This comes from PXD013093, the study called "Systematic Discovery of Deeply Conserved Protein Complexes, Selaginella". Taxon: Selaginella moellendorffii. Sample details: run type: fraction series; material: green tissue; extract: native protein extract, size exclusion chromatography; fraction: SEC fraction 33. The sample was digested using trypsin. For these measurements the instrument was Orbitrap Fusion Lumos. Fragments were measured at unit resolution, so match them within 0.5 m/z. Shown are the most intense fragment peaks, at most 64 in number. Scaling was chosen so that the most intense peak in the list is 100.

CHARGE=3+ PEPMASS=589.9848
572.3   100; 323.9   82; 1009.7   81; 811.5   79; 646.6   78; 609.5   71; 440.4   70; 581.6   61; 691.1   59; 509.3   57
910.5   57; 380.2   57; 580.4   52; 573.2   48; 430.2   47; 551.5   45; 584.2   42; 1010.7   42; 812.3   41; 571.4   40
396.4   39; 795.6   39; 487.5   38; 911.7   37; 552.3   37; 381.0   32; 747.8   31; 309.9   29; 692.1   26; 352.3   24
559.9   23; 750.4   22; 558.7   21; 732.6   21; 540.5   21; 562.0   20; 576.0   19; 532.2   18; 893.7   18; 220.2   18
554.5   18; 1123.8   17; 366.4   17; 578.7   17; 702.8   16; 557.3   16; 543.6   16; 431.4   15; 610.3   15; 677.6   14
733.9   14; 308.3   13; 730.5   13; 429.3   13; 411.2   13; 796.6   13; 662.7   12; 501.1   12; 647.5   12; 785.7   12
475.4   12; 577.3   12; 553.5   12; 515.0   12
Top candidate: IRPAAHLVDEDYIQK 99%
Modified residues: none
Chemical formula: C79H126N22O24
Intensity explained: 49%
Organism: Selaginella moellendorffii
Neutral mass: 1766.933 Da
Ion assignments:
551.5	y4
795.6	y6
910.5	y7
1009.7	y8
562.0	y9++
750.4	y13++
509.3	b5
646.6	b6
323.9	b6++
380.2	b7++
430.2	b8++
487.5	b9++
609.5	b11++
691.1	b12++
747.8	b13++
811.5	b14++
584.2	prec-H2O+++
647.5	b6 M+1
796.6	y6 M+1
911.7	y7 M+1
1010.7	y8 M+1